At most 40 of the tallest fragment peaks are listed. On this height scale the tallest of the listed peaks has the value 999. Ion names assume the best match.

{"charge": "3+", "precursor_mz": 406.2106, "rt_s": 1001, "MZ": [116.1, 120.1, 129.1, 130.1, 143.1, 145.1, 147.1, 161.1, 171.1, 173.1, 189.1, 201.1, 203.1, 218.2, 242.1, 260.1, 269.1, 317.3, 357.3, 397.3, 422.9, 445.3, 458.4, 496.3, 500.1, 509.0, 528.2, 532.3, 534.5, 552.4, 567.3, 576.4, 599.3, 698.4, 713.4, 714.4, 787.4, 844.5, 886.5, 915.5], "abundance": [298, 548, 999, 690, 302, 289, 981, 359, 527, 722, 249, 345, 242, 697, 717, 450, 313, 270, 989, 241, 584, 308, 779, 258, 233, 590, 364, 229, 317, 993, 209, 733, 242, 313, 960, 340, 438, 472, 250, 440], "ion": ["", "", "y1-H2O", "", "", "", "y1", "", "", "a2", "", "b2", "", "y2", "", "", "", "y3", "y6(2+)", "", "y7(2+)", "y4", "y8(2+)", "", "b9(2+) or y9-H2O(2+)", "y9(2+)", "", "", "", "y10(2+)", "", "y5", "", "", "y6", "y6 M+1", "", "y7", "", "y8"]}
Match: ISTAMHMQVAK 0.99
Modifications: none
Chemical formula: C51H89N15O15S2
Theoretical neutral mass: 1215.6104 Da
Explained intensity: 59%
Cleavages seen: 10 of 10
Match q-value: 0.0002
Protein match: DUF362 domain-containing protein (Ccel_0906, B8I8P5)
Species: Ruminiclostridium cellulolyticum
Order not fixed by the main ion series: none

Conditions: Enzyme used for proteolysis: trypsin. Fragmentation was carried out by HCD, with LTQ Orbitrap Elite as the instrument. The fragment scans are low resolution (about ±0.5 m/z).